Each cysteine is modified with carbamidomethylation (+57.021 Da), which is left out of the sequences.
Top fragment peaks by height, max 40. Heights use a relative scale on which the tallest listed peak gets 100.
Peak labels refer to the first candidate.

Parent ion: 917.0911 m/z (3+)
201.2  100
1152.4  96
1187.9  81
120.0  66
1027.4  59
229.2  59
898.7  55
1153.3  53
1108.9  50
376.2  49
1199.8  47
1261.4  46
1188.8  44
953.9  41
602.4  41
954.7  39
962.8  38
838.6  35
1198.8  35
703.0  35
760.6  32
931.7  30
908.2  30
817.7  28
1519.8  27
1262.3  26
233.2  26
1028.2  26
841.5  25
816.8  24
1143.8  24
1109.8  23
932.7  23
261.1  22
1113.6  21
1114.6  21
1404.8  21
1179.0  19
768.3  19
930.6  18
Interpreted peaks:
y5	602.4
y7 +HV	838.6
y9 +CD	1113.6
y11 +YK	1404.8
y11++	703.0
y12 +D	1519.8
y12++	760.6
y13++ +I	816.8
y14++ +Y	898.7
y15++ +Q	962.8
y16++ +E	1027.4
y17++ +Y	1108.9
y18++ +S	1152.4
y19++ +A	1187.9
y20++ +F	1261.4
y20+++	841.5
b2 +DI	229.2
b3 +F	376.2
a2	201.2
y8 or y15-H2O++	953.9
y19-H2O++ or y19-NH3++	1179.0
imm. F	120.0
Ranked matches:
- DIFASYEQYIDYKCDHVALNER, probability 99%
Mods: only the fixed ones; Chemical formula: C122H177N31O40S; Precursor mass error: +0.9 ppm; Intensity explained: 66%; Cleavages seen: 13 of 21; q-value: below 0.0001; From protein: Uncharacterized protein (TGME49_274120, S8GJQ7)

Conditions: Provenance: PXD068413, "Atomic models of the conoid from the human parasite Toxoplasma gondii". The specimen is from Toxoplasma gondii. The proteins had been digested by trypsin. Analysis was carried out on Orbitrap Eclipse. Fragments were measured at unit resolution, so match them within 0.5 m/z.